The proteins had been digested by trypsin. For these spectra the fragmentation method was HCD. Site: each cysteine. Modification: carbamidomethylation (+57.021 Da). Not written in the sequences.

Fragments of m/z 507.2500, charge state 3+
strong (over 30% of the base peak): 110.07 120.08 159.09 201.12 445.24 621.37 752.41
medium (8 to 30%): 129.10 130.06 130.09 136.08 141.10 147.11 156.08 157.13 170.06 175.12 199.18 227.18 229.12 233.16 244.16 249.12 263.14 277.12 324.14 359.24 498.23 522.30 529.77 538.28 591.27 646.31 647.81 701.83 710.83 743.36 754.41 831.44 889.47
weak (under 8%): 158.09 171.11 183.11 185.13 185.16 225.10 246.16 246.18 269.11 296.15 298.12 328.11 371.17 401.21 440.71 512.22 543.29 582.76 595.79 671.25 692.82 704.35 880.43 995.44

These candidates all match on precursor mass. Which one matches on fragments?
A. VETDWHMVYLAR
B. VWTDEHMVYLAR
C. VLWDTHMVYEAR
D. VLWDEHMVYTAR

Answer: A
The b and y ion matches total 13 for A, 9 for B, 3 for C and 3 for D.

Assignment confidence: high
Explained peaks:
175.12 → y1
246.16 → y2
359.24 → y3
522.30 → y4
621.37 → y5
752.41 → y6
889.47 → y7
445.24 → y7++
538.28 → y8++
595.79 → y9++
646.31 → y10++
710.83 → y11++
229.12 → b2
158.09 → y1-NH3
529.77 → y8-NH3++
701.83 → y11-H2O++
201.12 → a2
157.13 → LA-CO internal
185.13 → LA internal
263.14 → VY internal
269.11 → HM internal
296.15 → WH-CO internal
324.14 → WH internal
110.07 → imm(H)
136.08 → imm(Y)
159.09 → imm(W)